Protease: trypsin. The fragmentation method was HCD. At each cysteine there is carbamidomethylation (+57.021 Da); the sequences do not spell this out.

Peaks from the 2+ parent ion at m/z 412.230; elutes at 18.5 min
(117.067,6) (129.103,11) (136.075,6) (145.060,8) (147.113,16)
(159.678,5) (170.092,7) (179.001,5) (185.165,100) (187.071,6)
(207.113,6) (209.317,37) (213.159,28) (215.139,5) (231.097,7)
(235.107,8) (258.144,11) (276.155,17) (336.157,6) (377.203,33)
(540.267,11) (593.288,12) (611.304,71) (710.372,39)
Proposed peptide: IVAYTEK [0.99]
Formula: C38H62N8O12; Calculated mass: 822.4487 Da; Residues whose order the peaks leave open: none
Peak annotations:
- 147.113: y1
- 276.155: y2
- 377.203: y3
- 540.267: y4
- 611.304: y5
- 710.372: y6
- 213.159: b2
- 129.103: y1-H2O
- 258.144: y2-H2O
- 593.288: y5-H2O
- 185.165: a2
- 207.113: internal-AY-CO
- 231.097: internal-TE
- 235.107: internal-AY
- 336.157: internal-AYT
- 136.075: imm(Y)